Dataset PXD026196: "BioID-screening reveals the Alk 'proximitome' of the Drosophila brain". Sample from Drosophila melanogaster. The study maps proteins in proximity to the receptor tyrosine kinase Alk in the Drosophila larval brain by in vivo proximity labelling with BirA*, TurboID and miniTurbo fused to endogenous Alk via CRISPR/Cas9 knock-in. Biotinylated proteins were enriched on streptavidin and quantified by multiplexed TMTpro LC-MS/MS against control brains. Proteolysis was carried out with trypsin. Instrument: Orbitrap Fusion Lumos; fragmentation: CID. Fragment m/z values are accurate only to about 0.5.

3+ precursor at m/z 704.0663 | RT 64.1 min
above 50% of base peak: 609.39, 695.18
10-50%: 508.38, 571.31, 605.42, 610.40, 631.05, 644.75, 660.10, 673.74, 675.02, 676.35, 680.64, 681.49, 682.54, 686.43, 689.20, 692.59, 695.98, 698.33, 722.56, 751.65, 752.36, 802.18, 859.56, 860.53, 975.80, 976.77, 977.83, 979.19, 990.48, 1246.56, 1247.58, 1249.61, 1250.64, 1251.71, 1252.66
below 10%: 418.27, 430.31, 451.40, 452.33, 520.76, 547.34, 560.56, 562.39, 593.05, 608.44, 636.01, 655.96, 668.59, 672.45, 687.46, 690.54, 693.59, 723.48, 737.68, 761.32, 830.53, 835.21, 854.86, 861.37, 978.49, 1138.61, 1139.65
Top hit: (+304.21)-FGPTSGGTEIHITGK(+304.21)
Confidence: very high
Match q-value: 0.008; Precursor neutral mass: 2109.177 Da
Assigned peaks:
mz,ion
695.18,b11++
609.39,y3+
751.65,b12++
698.33,prec-H2O+++
1251.71,b10+
802.18,b13++
722.56,y4+
508.38,y2+
610.40,y3+ isotope
1252.66,b10+ isotope
859.56,y5+
451.40,y1+
430.31,y5++
1138.61,b9+
1139.65,b9+ isotope
593.05,y8-H2O++
723.48,y4+ isotope